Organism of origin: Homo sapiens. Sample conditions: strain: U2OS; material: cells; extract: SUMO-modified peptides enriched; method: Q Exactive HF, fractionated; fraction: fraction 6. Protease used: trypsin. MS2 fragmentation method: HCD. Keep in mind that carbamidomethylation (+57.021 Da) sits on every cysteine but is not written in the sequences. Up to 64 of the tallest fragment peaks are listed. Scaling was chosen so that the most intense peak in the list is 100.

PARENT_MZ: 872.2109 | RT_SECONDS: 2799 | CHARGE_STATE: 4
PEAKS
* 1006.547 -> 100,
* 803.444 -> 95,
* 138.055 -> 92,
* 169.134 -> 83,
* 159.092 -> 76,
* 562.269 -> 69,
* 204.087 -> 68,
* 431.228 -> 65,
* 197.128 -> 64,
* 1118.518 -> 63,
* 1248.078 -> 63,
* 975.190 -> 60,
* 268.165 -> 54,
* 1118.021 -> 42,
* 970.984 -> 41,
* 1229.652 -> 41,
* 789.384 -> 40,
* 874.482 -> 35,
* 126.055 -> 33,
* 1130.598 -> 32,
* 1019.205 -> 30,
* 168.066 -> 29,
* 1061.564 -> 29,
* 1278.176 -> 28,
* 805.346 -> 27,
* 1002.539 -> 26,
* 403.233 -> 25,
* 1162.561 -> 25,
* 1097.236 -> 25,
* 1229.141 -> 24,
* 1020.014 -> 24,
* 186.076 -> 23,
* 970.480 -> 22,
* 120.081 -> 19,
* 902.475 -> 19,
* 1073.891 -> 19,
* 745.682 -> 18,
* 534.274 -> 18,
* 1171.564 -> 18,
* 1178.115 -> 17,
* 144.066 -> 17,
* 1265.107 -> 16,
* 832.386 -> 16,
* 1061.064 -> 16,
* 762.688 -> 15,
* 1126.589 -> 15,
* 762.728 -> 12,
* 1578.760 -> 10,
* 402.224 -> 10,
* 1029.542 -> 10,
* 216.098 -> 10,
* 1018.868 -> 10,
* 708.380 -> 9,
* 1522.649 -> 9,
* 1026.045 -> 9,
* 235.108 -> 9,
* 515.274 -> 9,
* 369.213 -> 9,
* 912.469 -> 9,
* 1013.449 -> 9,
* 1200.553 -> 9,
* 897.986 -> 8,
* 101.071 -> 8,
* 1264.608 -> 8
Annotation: 803.44 is y7; 402.22 is y7++; 874.48 is y8; 1002.54 is y9; 1006.55 is y19++; 1278.18 is y24++; 975.19 is y28+++; 1018.87 is y29+++; 197.13 is b2; 268.17 is b3; 431.23 is b4; 562.27 is b5; 1029.54 is b10; 1130.60 is b11; 1178.12 is b23++; 1061.56 is y20-H2O++; 912.47 is b9-H2O; 169.13 is a2; 403.23 is a4; 534.27 is a5; 216.10 is int SQ; 235.11 is int AY; 369.21 is int PASI; 101.07 is Imm-Q; 1019.21 is y29+++ 13C
Likeliest peptide: PVAYMPASIVTSQQPAGHAIHVVQQAPTVTMVR at M+1 (0.90)
Mods: none
Monoisotopic mass: 3483.8119 Da
Matched intensity: 47%
Cleavages seen: 12 of 32
Species: Homo sapiens
Order not fixed by the main ion series: P1-V2, P6-I9, S12-Q14, P15-V23, P27-R33